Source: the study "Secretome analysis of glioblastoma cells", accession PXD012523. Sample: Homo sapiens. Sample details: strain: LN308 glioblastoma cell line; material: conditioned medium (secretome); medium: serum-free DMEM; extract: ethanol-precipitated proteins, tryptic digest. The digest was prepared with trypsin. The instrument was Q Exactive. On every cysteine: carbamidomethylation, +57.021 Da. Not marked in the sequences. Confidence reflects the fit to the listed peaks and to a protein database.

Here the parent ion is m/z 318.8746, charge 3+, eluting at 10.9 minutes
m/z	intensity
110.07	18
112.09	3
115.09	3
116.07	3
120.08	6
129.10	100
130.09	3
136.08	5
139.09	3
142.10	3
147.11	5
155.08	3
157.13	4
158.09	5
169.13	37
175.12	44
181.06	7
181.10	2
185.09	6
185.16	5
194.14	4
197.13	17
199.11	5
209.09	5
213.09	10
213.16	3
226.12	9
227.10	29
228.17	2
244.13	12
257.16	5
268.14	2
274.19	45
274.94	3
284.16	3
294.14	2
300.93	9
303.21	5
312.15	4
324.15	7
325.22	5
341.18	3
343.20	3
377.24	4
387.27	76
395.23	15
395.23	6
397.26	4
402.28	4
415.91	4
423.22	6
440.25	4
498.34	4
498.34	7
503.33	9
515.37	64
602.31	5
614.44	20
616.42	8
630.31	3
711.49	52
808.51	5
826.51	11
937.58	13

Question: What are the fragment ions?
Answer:
mz,ion
112.09,Imm-R-NH3
158.09,y1-NH3
169.13,PV-CO internal
175.12,y1
185.09,DP-CO internal
185.16,IV-CO internal
194.14,y3++
197.13,PV internal
213.09,DP internal
213.16,IV internal
226.12,b2-H2O
227.10,b2-NH3
228.17,VK internal
244.13,b2
257.16,y2-NH3
274.19,y2
324.15,b3-NH3
325.22,PVK internal
341.18,b3
387.27,y3
423.22,b4-NH3
440.25,b4
498.34,y4-NH3
515.37,y4
614.44,y5
711.49,y6
808.51,y7-H2O
826.51,y7

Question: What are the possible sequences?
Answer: KDPVKIVR (very strong, 99%)